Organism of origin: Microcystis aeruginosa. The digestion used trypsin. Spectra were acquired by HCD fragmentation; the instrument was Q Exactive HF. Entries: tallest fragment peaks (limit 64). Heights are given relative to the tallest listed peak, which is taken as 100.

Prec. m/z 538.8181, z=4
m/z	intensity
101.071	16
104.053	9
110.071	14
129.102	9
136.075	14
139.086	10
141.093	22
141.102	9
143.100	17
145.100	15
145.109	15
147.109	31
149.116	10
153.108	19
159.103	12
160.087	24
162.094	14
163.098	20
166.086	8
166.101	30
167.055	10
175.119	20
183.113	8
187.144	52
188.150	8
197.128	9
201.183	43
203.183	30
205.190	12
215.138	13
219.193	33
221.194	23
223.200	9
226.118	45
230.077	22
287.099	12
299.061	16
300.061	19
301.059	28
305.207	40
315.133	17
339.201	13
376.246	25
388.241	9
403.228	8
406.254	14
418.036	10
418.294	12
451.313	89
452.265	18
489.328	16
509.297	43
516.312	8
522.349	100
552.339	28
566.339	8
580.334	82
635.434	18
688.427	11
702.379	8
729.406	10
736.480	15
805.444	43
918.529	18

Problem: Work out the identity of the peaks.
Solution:
y1 +K[iTRAQ8plex]	451.313
y2 +A	522.349
y3 +I	635.434
y4 +T	736.480
b2 +[iTRAQ8plex]-FG	509.297
b3 +A	580.334
b5 +PQ	805.444
b6 +I	918.529
a3	552.339
int GAP	226.118
int PQI	339.201
immonium Q	101.071
cleaved tag	305.207

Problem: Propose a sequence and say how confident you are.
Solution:
1. [iTRAQ8plex]-FGAPQIVNDGITIAK[iTRAQ8plex] [high, 99%]

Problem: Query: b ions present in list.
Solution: b2, b3, b5 and b6.

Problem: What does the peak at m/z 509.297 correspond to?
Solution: The ion observed at m/z 509.297 is b2. It represents the first 2 residues (FG), charge 1+.

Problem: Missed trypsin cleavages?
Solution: Missed sites: 0.

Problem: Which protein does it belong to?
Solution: Chaperonin GroEL (groEL1, B0JUI2), residues 43 to 57.